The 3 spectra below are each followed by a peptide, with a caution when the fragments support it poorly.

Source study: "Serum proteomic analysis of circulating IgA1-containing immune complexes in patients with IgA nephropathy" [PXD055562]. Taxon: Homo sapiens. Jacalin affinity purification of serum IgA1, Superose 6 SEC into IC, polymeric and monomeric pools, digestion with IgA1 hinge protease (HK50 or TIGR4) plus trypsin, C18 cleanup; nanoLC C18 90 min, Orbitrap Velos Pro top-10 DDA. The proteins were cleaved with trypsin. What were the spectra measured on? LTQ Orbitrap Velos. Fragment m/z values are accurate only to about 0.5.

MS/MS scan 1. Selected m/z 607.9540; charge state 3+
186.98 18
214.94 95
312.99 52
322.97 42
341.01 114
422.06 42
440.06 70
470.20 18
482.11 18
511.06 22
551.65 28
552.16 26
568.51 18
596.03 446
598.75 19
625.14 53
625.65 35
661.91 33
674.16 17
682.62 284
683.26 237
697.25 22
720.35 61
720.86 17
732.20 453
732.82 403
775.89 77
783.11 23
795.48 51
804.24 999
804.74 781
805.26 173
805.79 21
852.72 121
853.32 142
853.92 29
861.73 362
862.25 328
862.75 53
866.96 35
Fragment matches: 214.94 b2+, 341.01 b4-H2O+, 551.65 y8++, 625.65 y9++, 661.91 b11-H2O++, 682.62 y10++, 720.35 b7+, 732.20 y11++, 775.89 y12++, 795.48 y13-H2O++, 804.24 y13++, 853.32 y14-H2O++ or y14-NH3++, 861.73 y14++
Match: VDGSVDFYRDWATYK [99%]
Monoisotopic mass: 1820.8370 Da; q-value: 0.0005; Protein match: Ficolin-2 (FCN2, Q15485); Neutral mass: 1820.840 Da; Residues the ladder does not order: Y8-K15

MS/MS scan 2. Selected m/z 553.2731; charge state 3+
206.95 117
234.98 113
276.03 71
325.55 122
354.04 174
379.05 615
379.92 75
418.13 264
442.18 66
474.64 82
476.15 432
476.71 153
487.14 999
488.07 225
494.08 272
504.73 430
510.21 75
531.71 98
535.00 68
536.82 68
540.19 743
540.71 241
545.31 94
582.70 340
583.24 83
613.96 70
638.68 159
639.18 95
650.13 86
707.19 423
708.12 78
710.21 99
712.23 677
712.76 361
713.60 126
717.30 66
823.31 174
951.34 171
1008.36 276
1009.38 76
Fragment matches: 206.95 a2+, 234.98 b2+, 276.03 y5++, 325.55 y6++, 354.04 a3+ or y7++, 379.05 y3+, 379.92 y3+ isotope, 418.13 y8++, 474.64 y9++, 476.15 b8++, 494.08 y4+, 504.73 b9++, 545.31 b10-H2O++, 582.70 b11++, 638.68 y12++, 639.18 b5+, 650.13 y6+, 707.19 y7+, 708.12 y7+ isotope, 710.21 b6+, 712.23 y13++, 823.31 b7+, 951.34 b8+, 1008.36 b9+, 1009.38 b9+ isotope
Match: SFFKEALQGVGDM(+15.99)GR [99%]
Monoisotopic mass: 1656.7930 Da; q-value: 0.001; Protein match: Serum amyloid A-4 protein (SAA4, P35542); Neutral mass: 1656.797 Da; Residues the ladder does not order: S1-F2, K4-E5, M13-R15

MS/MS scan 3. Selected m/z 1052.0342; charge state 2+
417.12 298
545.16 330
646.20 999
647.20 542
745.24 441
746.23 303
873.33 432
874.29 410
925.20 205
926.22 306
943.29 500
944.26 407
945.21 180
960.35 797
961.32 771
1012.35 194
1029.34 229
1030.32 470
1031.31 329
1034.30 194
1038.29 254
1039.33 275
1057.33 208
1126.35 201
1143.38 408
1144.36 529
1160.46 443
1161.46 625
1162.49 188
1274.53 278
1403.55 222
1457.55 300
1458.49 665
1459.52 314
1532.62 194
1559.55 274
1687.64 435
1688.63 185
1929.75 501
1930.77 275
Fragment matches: none
Match: no confident match
Neutral mass: 2102.054 Da